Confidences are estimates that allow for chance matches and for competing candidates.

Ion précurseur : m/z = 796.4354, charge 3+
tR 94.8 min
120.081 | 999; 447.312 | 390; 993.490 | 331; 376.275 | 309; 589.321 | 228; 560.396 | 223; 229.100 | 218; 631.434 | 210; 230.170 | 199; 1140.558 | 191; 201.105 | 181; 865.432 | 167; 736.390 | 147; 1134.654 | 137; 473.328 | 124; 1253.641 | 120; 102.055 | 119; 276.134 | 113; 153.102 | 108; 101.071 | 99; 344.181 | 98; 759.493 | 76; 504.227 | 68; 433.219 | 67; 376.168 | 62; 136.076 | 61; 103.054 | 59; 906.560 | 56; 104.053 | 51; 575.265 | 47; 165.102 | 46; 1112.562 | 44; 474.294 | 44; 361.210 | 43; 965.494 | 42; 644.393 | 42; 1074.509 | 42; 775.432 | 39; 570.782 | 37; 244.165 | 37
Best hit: [TMT6plex]-MLDFEQFLPMFQAIAK[TMT6plex] - 99%
Formula: C107[13C]8H177N21[15N]2O27S2; Calculated monoisotopic mass: 2386.2835 Da; Precursor error: +0.4 ppm; Intensity explained: 87%; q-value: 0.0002; Protein: EF-hand domain-containing protein (zgc:153867, I3K290); Residues: 120-135; Taxon: Oreochromis niloticus; Neutral mass: 2386.284 Da; Residues whose order the peaks leave open: P9-M10
Ion assignments:
imm(Q)	101.07
imm(E)	102.06
imm(M)	104.05
imm(F)	120.08
int. PM-CO	201.11
int. PM	229.10
cleaved tag	230.17
int. QF	276.13
b1	361.21
int. PMF	376.17
y1	376.28
y2	447.31
b2	474.29
int. PMFQ	504.23
y3	560.40
int. PMFQA	575.27
b3	589.32
y4	631.43
b4	736.39
y5	759.49
b5	865.43
y6	906.56
a6	965.49
b6	993.49
a7	1112.56
y8	1134.65
b7	1140.56
b8	1253.64

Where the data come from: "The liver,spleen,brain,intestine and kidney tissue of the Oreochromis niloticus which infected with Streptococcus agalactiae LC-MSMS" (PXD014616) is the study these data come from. The sample was obtained from Oreochromis niloticus niloticus. Tissue lysis in urea/SDS, reduction, alkylation, trypsin digestion, TMT labelling, pooling, high-pH reversed-phase fractionation, then nanoLC C18 with Q Exactive MS/MS (m/z 350-1300). Recorded for this sample: fraction: 10. Protein digestion was performed with trypsin. The spectra come from Q Exactive, and fragmentation was by HCD.